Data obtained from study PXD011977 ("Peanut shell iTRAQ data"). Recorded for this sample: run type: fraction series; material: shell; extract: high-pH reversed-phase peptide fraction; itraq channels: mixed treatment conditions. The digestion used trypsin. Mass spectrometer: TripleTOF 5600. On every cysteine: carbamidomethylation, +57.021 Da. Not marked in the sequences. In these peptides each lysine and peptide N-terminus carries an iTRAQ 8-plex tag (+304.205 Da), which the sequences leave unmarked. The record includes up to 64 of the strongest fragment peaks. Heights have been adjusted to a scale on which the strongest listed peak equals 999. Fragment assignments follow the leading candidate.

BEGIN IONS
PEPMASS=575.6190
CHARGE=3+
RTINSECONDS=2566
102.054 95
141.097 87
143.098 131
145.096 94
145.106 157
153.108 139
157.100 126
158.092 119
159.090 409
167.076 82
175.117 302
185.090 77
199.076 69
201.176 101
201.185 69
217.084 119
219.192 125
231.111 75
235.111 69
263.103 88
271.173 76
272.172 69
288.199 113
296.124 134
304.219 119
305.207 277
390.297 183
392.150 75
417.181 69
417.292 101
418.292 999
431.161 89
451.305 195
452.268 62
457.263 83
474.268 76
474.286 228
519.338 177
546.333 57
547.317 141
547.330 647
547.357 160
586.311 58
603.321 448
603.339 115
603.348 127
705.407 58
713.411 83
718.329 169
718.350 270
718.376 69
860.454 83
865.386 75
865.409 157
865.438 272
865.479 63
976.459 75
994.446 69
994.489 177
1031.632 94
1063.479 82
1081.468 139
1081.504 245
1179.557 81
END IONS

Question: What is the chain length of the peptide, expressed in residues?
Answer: 11 residues in total.

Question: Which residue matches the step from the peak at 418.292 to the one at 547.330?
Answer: Observed 129.038, residue mass 129.043, matched to glutamate (E).

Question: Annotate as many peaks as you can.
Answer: 175.117: y1, 288.199: y2, 474.286: y3, 603.321: y4, 718.350: y5, 865.409: y6, 994.446: y7, 1081.504: y8, 418.292: b1, 547.330: b2, 860.454: b5, 158.092: y1-NH3, 271.173: y2-NH3, 457.263: y3-NH3, 976.459: y7-H2O, 1063.479: y8-H2O, 713.411: b4-H2O, 390.297: a1, 519.338: a2, 185.090: internal PS, 217.084: internal SE, 263.103: internal FD, 102.054: imm. E, 159.090: imm. W, 305.207: whole tag

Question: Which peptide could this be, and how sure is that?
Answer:
#1 LEPSEFDEWIR | 99%

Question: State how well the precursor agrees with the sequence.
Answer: -21.6 ppm, based on a calculated m/z of 575.6314.

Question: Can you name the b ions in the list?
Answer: b1, b2 and b5.